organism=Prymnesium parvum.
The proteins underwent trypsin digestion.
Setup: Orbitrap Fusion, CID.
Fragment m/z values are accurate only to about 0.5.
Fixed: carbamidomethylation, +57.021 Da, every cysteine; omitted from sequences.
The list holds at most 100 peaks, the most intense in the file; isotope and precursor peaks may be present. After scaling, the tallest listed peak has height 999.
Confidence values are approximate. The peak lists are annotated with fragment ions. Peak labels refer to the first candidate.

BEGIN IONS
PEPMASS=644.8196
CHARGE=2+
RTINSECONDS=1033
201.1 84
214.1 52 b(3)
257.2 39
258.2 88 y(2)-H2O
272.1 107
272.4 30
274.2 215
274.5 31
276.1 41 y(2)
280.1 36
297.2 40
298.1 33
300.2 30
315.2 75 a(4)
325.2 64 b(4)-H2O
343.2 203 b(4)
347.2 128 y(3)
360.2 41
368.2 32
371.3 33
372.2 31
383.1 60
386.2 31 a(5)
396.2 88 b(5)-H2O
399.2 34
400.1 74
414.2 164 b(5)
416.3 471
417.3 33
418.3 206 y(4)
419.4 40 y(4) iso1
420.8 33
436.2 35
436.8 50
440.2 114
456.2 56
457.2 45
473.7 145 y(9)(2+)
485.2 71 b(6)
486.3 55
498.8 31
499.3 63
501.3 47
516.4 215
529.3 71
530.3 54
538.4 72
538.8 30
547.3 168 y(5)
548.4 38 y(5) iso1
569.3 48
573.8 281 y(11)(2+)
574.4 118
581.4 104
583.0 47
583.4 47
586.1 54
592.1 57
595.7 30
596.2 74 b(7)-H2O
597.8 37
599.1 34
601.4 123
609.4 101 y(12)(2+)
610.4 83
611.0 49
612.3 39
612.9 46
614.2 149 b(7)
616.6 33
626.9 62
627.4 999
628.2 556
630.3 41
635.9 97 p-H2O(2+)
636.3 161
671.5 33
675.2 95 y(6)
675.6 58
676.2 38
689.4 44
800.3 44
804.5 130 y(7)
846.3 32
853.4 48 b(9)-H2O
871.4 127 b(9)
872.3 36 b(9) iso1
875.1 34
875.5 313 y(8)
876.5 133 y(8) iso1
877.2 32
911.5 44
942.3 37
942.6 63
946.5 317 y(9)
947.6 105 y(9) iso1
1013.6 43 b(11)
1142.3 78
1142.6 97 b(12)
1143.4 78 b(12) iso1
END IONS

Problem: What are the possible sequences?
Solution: {"AAAEAAEKEAAEK": 0.99}